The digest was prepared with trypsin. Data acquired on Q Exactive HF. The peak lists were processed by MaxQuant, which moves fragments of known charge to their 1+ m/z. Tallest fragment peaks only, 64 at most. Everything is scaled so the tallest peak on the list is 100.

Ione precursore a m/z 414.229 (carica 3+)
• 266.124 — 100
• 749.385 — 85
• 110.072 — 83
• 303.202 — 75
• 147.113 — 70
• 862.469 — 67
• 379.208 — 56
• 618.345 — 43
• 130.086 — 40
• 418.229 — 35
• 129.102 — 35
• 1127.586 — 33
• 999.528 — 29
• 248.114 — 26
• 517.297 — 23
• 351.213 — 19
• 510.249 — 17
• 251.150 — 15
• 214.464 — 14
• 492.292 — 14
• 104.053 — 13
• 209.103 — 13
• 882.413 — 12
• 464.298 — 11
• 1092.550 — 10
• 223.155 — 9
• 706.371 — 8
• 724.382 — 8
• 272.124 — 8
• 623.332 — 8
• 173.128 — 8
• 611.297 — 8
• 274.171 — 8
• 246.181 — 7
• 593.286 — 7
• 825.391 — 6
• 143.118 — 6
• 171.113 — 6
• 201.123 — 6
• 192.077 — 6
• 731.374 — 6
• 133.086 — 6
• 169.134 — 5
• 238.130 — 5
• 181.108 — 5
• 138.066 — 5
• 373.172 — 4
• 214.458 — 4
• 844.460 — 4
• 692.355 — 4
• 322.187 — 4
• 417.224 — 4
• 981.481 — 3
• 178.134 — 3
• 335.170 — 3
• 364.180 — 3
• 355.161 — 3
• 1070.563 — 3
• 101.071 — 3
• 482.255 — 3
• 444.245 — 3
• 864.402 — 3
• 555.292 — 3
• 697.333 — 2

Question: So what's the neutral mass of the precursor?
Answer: First m/z − 1.00728, then × 3: 1239.665 Da.

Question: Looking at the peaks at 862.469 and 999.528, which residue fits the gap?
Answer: gap=137.059; residue=histidine (H); residue mass=137.059

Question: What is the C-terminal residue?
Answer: K = lysine.

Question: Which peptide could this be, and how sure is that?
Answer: LGAHLMTVDGVK
Confidence in the match: 0.99

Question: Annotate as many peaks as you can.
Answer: int(GAH) (266.124), y7 (749.385), H immonium (110.072), y3 (303.202), y1 (147.113), y8 (862.469), b4 (379.208), y6 (618.345), y1-17 (130.086), y4 (418.229), y1-18 (129.102), y11 (1127.586), y9 (999.528), y5 (517.297), a4 (351.213), int(HL) (251.150), b5 (492.292), M immonium (104.053), int(AH) (209.103), a5 (464.298), int(HL-28) (223.155), b7-18 (706.371), b7 (724.382), int(VDG) (272.124), b6 (623.332), int(TV-28) (173.128), y2 (246.181), a2 (143.118), b2 (171.113), int(TV) (201.123), y7-18 (731.374), int(AH-28) (181.108), int(TVDG) (373.172), y8-18 (844.460), int(AHL) (322.187), y10 (1070.563), y11-18^2+ (555.292)